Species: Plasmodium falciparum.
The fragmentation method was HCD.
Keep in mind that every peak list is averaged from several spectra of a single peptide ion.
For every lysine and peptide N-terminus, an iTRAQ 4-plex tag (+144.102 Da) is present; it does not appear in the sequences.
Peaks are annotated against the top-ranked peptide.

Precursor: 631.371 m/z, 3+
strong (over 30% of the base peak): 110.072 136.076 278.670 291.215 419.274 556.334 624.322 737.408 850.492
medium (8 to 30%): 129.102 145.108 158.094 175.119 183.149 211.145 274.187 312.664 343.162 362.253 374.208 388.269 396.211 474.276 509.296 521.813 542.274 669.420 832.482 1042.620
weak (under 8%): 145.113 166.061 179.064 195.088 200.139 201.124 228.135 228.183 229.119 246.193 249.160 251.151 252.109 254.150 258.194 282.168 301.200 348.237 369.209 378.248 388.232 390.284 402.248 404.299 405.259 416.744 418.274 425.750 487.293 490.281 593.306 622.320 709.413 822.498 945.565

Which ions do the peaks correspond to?
291.215 y1 +K, 362.253 y2 +A, 419.274 y3 +G, 556.334 y4 +H, 278.670 y4^2+, 669.420 y5 +I, 832.482 y6 +Y, 416.744 y6^2+, 945.565 y7 +I, 1042.620 y8 +P, 521.813 y8^2+, 282.168 b1 +H, 396.211 b2 +N, 509.296 b3 +I, 624.322 b4 +D, 312.664 b4^2+, 737.408 b5 +L, 369.209 b5^2+, 850.492 b6 +L, 425.750 b6^2+, 474.276 b7^2+ +P, 274.187 y1-17, 402.248 y3-17, 709.413 a5, 822.498 a6, 183.149 internal-LP-28, 195.088 internal-HG, 200.139 internal-NI-28, 201.124 internal-ID-28, 211.145 internal-LP, 228.135 internal-NI, 229.119 internal-ID, 251.151 internal-IH, 343.162 internal-NID, 374.208 internal-PIY, 487.293 internal-LPIY, 110.072 immonium H, 136.076 immonium Y, 145.108 intact tag

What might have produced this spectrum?
  HNIDLLPIYIHGAK (0.99)